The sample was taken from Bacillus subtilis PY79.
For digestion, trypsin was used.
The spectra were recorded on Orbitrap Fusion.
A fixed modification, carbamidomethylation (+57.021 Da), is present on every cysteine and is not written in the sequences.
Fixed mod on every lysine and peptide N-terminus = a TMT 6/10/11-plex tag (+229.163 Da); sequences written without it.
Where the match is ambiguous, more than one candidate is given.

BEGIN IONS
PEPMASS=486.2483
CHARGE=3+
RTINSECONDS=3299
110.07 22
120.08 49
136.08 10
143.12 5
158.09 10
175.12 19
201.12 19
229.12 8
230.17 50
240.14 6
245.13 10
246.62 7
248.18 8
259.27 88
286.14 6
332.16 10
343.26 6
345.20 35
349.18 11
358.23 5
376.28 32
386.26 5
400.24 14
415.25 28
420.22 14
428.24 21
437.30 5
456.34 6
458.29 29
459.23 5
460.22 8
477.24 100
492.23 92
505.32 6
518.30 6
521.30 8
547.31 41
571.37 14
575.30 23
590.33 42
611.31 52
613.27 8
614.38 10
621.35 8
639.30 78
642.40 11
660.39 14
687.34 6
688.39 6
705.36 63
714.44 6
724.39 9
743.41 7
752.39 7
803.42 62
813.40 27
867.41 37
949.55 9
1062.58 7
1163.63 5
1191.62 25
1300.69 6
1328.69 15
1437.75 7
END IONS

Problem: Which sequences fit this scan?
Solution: DM[Oxidation]FIDIGASSR
Conf.: 99%

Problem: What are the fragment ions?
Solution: 175.12 (y1), 349.18 (y3), 420.22 (y4), 477.24 (y5), 590.33 (y6), 705.36 (y7), 345.20 (b1), 492.23 (b2), 639.30 (b3), 752.39 (b4), 867.41 (b5), 158.09 (y1-NH3), 245.13 (y2-NH3), 332.16 (y3-NH3), 459.23 (y5-H2O), 460.22 (y5-NH3), 687.34 (y7-H2O), 428.24 (b2-CH4SO), 575.30 (b3-CH4SO), 688.39 (b4-CH4SO), 803.42 (b5-CH4SO), 611.31 (a3), 724.39 (a4), 201.12 (ID-CO internal), 229.12 (ID internal), 286.14 (DIG internal), 120.08 (immonium F), 230.17 (tag ion)

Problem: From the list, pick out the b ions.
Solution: b1, b2, b3, b4 and b5.